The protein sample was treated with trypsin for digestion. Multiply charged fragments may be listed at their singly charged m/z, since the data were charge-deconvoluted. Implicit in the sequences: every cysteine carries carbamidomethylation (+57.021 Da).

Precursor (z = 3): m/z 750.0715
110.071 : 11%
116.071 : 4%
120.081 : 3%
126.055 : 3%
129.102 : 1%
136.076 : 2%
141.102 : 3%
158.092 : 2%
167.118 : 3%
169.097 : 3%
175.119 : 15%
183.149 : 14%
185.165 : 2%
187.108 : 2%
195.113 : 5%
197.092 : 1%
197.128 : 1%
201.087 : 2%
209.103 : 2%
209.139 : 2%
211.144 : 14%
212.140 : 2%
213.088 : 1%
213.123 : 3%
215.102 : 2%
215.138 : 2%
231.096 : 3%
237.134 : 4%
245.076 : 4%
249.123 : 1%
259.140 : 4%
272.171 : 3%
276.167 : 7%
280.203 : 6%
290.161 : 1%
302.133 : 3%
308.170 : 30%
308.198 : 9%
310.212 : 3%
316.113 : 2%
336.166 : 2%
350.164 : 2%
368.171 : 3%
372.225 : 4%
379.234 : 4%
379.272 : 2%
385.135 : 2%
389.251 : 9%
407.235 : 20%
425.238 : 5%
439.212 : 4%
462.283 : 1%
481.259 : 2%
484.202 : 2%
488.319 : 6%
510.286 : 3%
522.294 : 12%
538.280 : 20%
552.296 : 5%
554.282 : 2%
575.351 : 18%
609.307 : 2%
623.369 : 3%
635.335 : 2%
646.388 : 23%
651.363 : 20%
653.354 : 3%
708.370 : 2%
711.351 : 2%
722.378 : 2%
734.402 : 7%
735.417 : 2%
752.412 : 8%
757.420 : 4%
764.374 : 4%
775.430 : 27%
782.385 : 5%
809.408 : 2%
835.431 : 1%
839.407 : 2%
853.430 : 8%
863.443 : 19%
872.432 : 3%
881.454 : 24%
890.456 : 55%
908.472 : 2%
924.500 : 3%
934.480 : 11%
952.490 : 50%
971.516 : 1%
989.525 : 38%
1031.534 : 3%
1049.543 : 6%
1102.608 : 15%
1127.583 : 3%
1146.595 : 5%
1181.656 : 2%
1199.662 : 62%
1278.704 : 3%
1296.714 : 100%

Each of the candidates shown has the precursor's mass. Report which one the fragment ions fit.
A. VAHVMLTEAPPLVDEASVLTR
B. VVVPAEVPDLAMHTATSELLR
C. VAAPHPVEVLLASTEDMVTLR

Candidate A.

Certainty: confident
Labelled peaks: 1296.714: y12+ | 1199.662: y11+ | 890.456: y8+ | 952.490: b9+ | 989.525: y9+ | 308.170: b3+ | 775.430: y7+ | 881.454: b8+ | 646.388: y6+ | 407.235: b4+ | 538.280: b5+ | 651.363: b6+ | 863.443: b8-H2O+ | 575.351: y5+ | 1102.608: y10+ | 175.119: y1+ | 183.149: int. PL-CO | 211.144: int. PL | 522.294: int. PPLVD | 110.071: Imm-H | 934.480: b9-H2O+ | 389.251: y3+ | 308.198: int. PPL | 752.412: b7+ | 276.167: y2+ | 734.402: b7-H2O+ | 1049.543: b10+ | 488.319: y4+ | 425.238: int. PLVD | 1146.595: b11+ | 195.113: int. PP | 237.134: int. HV | 259.140: y2-NH3+ | 757.420: y7-H2O+ | 439.212: int. AHVM | 245.076: int. DE | 372.225: y3-NH3+ | 379.234: int. APPL | 623.369: a6+ | 310.212: int. PLV | 1278.704: y12-H2O+ | 510.286: a5+ | 141.102: int. AP-CO | 924.500: a9+ | 169.097: int. AP | 302.133: int. TEA | 368.171: int. HVM | 1031.534: b10-H2O+ | 231.096: int. TE | 167.118: int. PP-CO | 215.102: int. VD | 209.103: int. AH | 215.138: int. LT | 187.108: int. SV | 209.139: int. HV-CO | 481.259: int. HVML | 316.113: int. DEA | 158.092: y1-NH3+ | 1181.656: y11-H2O+ | 554.282: int. PLVDE | 201.087: int. EA | 290.161: b3-H2O+ | 213.088: int. TE-H2O | 971.516: y9-H2O+ | 197.128: int. LT-H2O